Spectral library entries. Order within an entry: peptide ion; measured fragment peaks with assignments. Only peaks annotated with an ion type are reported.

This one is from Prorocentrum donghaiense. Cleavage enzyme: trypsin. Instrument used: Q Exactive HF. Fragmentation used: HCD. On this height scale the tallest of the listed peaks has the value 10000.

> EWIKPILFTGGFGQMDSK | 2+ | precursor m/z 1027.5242
101.071/314 = imm(Q)
120.081/923 = imm(F)
129.102/10000 = y1-H2O
130.086/481 = y1-NH3
147.113/957 = y1
159.090/443 = imm(W)
183.149/949 = internal-PI-CO
186.086/288 = internal-GQ
211.144/881 = internal-PI
216.134/326 = y2-H2O
234.144/2260 = y2
242.186/3218 = internal-IK
288.133/3188 = a2
298.118/4460 = b2-H2O
316.128/9810 = b2
324.227/724 = internal-PIL
339.241/535 = internal-IKP
349.171/759 = y3
411.202/398 = b3-H2O
429.211/1043 = b3
452.323/607 = internal-IKPI
471.298/252 = internal-PILF
480.210/778 = y4
608.269/284 = y5
654.359/261 = b5
665.290/984 = y6
812.352/485 = y7
869.380/610 = y8
926.403/1418 = y9
1174.517/1602 = y11
1287.603/1368 = y12
1400.697/414 = y13
1479.719/396 = y14-H2O
1480.720/473 = y14-NH3
1497.737/4592 = y14
1625.840/405 = y15
ID confidence: confident, 99%

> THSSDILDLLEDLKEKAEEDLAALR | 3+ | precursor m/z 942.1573
110.071/1001 = imm(H)
175.119/1075 = y1
201.087/263 = internal-AE
201.123/403 = internal-DI-CO
211.119/887 = a2
221.103/529 = b2-H2O
225.098/399 = internal-HS
229.118/453 = internal-DI
239.113/10000 = b2
243.133/287 = internal-LE
288.202/292 = y2
308.134/592 = b3-H2O
326.144/1534 = b3
358.161/446 = internal-LED
359.237/368 = y3
430.276/352 = y4
543.360/1616 = y5
658.390/492 = y6
743.417/400 = y13 2+
787.432/527 = y7
916.470/844 = y8
982.481/464 = b9
987.508/1693 = y9
1115.603/1272 = y10
1244.644/1251 = y11
1250.163/470 = y22 2+
1293.676/1111 = y23 2+
1339.635/291 = b12
1372.734/587 = y12
1485.819/481 = y13
1600.847/311 = y14
ID confidence: confident, 99%

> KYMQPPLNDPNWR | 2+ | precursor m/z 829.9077
101.071/1268 = imm(Q)
104.053/435 = imm(M)
136.075/500 = imm(Y)
175.118/1580 = y1
195.113/1164 = internal-PP
226.118/287 = internal-QP
260.106/1467 = internal-MQ
267.116/536 = internal-YM-CO
274.154/336 = b2-H2O
292.165/453 = b2
295.110/430 = internal-YM
534.238/1377 = b4-NH3
537.268/1573 = internal-PPLND
551.266/358 = b4
554.777/287 = y9 2+
572.293/10000 = y4
1011.497/1432 = y8
1087.526/1093 = b9
1108.550/8091 = y9
1219.587/352 = y10-NH3
1236.609/397 = y10
1367.638/1212 = y11
ID confidence: confident, 99%

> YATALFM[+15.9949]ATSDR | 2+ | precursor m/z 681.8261
120.081/3495 = imm(F)
136.075/10000 = imm(Y)
175.119/6119 = y1
207.113/5875 = a2
235.107/5111 = b2
286.178/1079 = internal-TAL
318.145/3642 = b3-H2O
336.155/2170 = b3
389.181/1773 = b4-H2O
478.219/1286 = y4
549.259/2868 = y5
632.301/1900 = y6-CH4SO
696.295/2560 = y6
779.367/5325 = y7-CH4SO
843.364/4092 = y7
892.451/2787 = y8-CH4SO
956.449/1974 = y8
963.487/1576 = y9-CH4SO
1064.532/1991 = y10-CH4SO
ID confidence: fairly confident, 90%